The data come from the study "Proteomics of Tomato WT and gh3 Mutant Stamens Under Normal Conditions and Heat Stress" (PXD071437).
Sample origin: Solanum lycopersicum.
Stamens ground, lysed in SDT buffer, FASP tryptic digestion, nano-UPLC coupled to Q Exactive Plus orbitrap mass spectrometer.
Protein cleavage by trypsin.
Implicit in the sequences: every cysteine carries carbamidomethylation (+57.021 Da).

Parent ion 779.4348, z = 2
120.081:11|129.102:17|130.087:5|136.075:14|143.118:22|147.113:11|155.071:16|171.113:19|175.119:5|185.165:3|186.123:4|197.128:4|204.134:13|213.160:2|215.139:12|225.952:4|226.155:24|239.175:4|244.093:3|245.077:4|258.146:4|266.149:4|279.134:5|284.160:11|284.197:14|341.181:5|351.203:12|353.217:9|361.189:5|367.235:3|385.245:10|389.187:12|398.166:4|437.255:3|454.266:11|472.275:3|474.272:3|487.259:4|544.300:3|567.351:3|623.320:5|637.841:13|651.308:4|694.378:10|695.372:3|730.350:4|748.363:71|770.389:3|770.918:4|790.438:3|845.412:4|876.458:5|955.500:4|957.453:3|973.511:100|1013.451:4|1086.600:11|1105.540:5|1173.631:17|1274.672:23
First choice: GILTSLPKPGGGEFGK (very high)
Error: -0.8 ppm
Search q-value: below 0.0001
Species: Solanum lycopersicum
Observed mass: 1556.855 Da
Order not fixed by the main ion series: G1-I2, G10-E13
Labelled peaks: 120.08: imm. F, 129.10: y1-H2O, 130.09: y1-NH3, 143.12: a2, 147.11: y1, 171.11: b2, 186.12: y2-H2O, 197.13: LT-H2O internal, 204.13: y2, 215.14: LT internal, 226.16: PK internal, 244.09: GGE internal, 284.20: b3, 351.20: y3, 367.24: b4-H2O, 385.25: b4, 398.17: PGGGE internal, 454.27: b5-H2O, 472.28: b5, 487.26: y10++, 567.35: b6-H2O, 637.84: y13++, 651.31: y7, 694.38: y14++, 730.35: y8-H2O, 748.36: y8, 770.92: precursor-NH3++, 876.46: y9, 955.50: y10-H2O, 973.51: y10, 1086.60: y11, 1173.63: y12, 1274.67: y13